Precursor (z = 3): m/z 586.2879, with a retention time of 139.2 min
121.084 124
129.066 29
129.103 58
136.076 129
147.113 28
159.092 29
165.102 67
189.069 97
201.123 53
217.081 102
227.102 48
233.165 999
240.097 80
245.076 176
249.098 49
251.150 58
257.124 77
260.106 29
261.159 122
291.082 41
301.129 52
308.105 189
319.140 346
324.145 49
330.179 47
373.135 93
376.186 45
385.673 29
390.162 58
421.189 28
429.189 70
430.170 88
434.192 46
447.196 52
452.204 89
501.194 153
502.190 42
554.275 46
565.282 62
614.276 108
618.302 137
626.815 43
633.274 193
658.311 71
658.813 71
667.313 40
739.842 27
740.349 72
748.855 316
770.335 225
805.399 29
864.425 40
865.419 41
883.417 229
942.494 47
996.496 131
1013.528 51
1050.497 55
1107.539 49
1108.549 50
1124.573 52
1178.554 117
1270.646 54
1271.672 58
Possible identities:
1. FIDEQQILHWQHY, probability 0.99
Mods: none
Precursor error: +2.8 ppm
Explained intensity: 69%
Bond coverage: 10 of 12
Protein's organism: Homo sapiens
Measured neutral mass: 1755.842 Da
Residues the ladder does not order: H12-Y13
Peak assignments:
  136.076 Y immonium
  159.092 W immonium
  217.081 DE-CO internal
  233.165 a2
  245.076 DE internal
  251.150 LH internal
  257.124 QQ internal
  261.159 b2
  301.129 y2-H2O
  319.140 y2
  324.145 HW internal
  373.135 DEQ internal
  376.186 b3
  385.673 y5++
  429.189 y3-H2O
  430.170 y3-NH3
  447.196 y3
  452.204 HWQ internal
  501.194 DEQQ internal
  554.275 b9-NH3++
  618.302 y9-NH3++
  626.815 y9++
  633.274 y4
  739.842 y11-H2O++
  740.349 y11-NH3++
  748.855 y11++
  770.335 y5
  805.399 y12++
  883.417 y6
  996.496 y7
  1107.539 b9-NH3
  1108.549 b9-NH3 13C
  1124.573 b9

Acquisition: This sample is of Homo sapiens origin. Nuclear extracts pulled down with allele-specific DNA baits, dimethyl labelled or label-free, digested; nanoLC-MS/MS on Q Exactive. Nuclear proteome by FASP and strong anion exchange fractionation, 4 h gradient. Recorded for this sample: strain: LoVo. Frag. method: HCD.